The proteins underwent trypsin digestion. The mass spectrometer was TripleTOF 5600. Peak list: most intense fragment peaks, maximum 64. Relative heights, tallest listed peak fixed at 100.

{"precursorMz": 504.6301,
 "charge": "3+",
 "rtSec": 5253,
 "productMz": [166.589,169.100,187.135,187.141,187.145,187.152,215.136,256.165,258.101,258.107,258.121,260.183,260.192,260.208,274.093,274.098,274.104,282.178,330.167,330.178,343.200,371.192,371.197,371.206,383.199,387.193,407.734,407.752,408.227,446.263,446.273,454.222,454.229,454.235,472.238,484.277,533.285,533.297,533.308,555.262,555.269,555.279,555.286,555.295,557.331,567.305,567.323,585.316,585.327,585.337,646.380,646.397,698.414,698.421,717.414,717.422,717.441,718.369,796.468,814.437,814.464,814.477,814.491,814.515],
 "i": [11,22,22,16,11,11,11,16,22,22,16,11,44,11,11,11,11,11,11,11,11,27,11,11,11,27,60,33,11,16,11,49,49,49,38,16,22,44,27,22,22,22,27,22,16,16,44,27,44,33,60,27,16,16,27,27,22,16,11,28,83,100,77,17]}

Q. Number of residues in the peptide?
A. The peptide has 15 residues.

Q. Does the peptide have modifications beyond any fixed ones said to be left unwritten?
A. Modifications to report: none.

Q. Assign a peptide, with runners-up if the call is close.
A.
#1 TLDAALLPALSADLK (0.99)

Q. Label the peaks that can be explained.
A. y8 = 814.464; y8²⁺ = 407.734; y6 = 646.380; b5-H2O = 454.229; y2 = 260.192; y5 = 533.297; b6 = 585.327; b5 = 472.238; internal LDAA = 371.192; y7 = 717.414; internal DAA = 258.107; internal PALSAD = 555.279; internal AAL = 256.165; y4 = 446.263; a6 = 557.331; b6-H2O = 567.305; b7 = 698.414; y8-H2O = 796.468; a2 = 187.145; b2 = 215.136; internal SAD = 274.104; b3 = 330.167; internal ALSA = 343.200; b4-H2O = 383.199